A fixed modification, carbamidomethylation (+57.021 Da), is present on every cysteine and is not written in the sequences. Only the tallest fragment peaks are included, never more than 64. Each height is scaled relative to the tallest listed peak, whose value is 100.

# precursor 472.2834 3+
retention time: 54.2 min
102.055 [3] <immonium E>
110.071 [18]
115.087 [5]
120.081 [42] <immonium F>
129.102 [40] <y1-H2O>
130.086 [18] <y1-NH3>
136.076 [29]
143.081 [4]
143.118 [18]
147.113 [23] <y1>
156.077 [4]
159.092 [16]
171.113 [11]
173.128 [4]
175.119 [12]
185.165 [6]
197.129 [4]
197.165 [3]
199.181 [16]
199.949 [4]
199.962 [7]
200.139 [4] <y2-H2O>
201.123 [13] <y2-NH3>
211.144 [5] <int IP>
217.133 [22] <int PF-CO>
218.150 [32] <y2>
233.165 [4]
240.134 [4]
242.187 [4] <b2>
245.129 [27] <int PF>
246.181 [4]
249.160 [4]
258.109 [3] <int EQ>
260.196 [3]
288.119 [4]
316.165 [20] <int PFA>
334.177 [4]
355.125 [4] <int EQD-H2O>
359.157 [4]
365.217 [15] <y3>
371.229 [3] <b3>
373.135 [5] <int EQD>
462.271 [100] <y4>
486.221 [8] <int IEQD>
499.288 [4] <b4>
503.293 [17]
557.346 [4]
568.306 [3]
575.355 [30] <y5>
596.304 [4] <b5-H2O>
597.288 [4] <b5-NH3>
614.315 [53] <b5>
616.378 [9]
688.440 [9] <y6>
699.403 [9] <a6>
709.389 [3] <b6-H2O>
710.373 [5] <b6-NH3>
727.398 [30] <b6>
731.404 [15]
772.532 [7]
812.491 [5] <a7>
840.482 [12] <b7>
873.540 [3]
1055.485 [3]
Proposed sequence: KIEQDLIIPFAK (99%)
Elemental formula: C67H111N15O18
Monoisotopic mass: 1413.8232 Da
Precursor error: +3.7 ppm
Matched intensity: 69%
Bonds covered: 10 of 11
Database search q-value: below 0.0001
Measured neutral mass: 1413.828 Da
Order taken from the database: K1-I2

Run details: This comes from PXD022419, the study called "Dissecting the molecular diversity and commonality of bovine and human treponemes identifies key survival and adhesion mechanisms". Recorded for this sample: organism: Treponema phagedenis; material: cell pellet. The digest was prepared with trypsin. Instrument used: Q Exactive.